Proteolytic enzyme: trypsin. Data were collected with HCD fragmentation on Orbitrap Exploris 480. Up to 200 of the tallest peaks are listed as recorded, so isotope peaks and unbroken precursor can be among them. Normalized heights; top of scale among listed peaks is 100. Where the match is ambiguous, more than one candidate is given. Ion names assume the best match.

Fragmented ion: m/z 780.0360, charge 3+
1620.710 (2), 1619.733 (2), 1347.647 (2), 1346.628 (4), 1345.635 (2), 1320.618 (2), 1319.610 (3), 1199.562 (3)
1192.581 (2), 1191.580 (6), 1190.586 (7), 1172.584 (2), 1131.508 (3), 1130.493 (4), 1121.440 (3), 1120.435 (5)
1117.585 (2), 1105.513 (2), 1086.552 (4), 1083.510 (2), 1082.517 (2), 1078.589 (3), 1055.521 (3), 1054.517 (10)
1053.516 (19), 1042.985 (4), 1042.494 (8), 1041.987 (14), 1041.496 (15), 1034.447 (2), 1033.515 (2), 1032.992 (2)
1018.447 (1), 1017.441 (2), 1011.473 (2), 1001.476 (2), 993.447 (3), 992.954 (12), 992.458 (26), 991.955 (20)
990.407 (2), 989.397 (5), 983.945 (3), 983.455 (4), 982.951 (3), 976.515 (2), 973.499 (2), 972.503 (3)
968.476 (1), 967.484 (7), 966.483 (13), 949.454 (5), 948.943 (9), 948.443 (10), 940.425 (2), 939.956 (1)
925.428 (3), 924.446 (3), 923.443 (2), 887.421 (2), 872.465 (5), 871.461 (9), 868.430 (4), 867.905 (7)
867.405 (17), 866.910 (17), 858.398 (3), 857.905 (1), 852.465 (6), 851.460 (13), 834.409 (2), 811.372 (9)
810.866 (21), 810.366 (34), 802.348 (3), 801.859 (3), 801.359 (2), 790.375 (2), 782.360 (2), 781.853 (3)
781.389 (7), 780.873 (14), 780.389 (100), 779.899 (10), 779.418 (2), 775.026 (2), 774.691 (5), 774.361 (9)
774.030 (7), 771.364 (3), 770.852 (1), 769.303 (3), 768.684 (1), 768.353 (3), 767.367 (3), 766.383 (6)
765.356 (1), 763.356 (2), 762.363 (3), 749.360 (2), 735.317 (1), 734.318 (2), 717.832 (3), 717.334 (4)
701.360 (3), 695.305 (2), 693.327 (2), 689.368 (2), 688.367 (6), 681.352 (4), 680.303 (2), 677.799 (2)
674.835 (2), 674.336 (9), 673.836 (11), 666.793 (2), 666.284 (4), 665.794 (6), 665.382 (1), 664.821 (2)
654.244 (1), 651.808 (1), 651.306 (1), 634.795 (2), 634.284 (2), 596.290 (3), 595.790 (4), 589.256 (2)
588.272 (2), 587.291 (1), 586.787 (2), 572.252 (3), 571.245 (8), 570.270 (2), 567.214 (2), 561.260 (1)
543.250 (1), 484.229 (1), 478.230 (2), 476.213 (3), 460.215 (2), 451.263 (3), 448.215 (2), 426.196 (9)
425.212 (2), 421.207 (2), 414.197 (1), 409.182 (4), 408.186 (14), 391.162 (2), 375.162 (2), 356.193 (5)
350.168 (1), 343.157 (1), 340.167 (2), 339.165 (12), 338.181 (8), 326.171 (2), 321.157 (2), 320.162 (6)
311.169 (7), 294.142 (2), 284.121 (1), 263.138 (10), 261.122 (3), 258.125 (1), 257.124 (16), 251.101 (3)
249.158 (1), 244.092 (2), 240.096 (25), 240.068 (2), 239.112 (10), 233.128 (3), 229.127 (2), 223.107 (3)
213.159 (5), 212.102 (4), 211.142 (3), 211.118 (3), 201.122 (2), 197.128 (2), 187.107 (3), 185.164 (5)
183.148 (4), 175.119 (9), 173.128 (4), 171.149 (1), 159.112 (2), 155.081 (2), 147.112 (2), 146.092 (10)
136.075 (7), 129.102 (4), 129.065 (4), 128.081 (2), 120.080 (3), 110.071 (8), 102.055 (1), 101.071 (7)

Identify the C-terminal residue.
Arginine [R].

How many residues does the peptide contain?
Residue count: 20.

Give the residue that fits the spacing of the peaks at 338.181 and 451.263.
The observed gap, 113.082, agrees with the residue mass of leucine or isoleucine (L/I), 113.084.

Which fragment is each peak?
y1 175.12, y2 338.18, y3 451.26, y7 851.46, y8 966.48, y9 1053.52, y10 1190.59, y10²⁺ 595.79, y11 1319.61, y12²⁺ 717.33, y13²⁺ 781.85, y14 1619.73, y14²⁺ 810.37, y15²⁺ 866.91, y16²⁺ 948.44, y17²⁺ 991.96, y18²⁺ 1041.50, y19²⁺ 1105.51, b2 257.12, b3 356.19, y2-NH3 321.16, y10-H2O 1172.58, y10-H2O²⁺ 586.79, y11-H2O²⁺ 651.31, y14-H2O²⁺ 801.36, y14-NH3²⁺ 801.86, y15-H2O²⁺ 857.91, y15-NH3²⁺ 858.40, y17-H2O²⁺ 982.95, y17-NH3²⁺ 983.46, y18-NH3²⁺ 1032.99, b2-H2O 239.11, b2-NH3 240.10, b3-NH3 339.17, b4-H2O 425.21, b4-NH3 426.20, b5-H2O 588.27, b5-NH3 589.26, b6-H2O 701.36, b8-H2O 887.42, b9-H2O 1001.48, b10-H2O 1130.49, b11-H2O²⁺ 634.28, b12-H2O²⁺ 677.80, a1 101.07, a2 229.13, p-H2O³⁺ 774.03, int(VS-CO) 159.11, int(VS) 187.11, int(SY-CO) 223.11, int(EN) 244.09, int(SY) 251.10, int(VSY) 350.17, int(LGEN) 414.20, int(SYLG) 421.21, int(QVSY) 478.23, E immonium 102.06, H immonium 110.07, Y immonium 136.08, b2 M+1 258.13, b3-NH3 M+1 340.17, y10-H2O²⁺ M+1 587.29, y10²⁺ M+1 596.29, y11-H2O²⁺ M+1 651.81, y12²⁺ M+1 717.83, p-H2O³⁺ M+1 774.36, p-H2O³⁺ M+2 774.69, p-H2O³⁺ M+3 775.03, y13²⁺ M+1 782.36, y14²⁺ M+1 810.87, y14²⁺ M+2 811.37, y7 M+1 852.47, y15²⁺ M+1 867.41, y15²⁺ M+2 867.91, y16²⁺ M+1 948.94, y8 M+1 967.48, y17²⁺ M+1 992.46, y17²⁺ M+2 992.95, y17²⁺ M+3 993.45, y9 M+1 1054.52, y9 M+2 1055.52, y10 M+1 1191.58, y10 M+2 1192.58, y11 M+1 1320.62

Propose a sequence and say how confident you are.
{"QQVSYLGENEHSN[+0.9840]GETLIYR": "99%"}

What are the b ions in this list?
b2 and b3.

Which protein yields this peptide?
Transmembrane protein (RL0805, Q1ML55, Rhizobium johnstonii), residues 634 to 653 (not unique: other genes encoding it, 2).

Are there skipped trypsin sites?
None were missed.

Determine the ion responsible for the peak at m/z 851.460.
m/z: 851.460 | Ion: y7 | Description: the last 7 residues (GETLIYR), charge 1+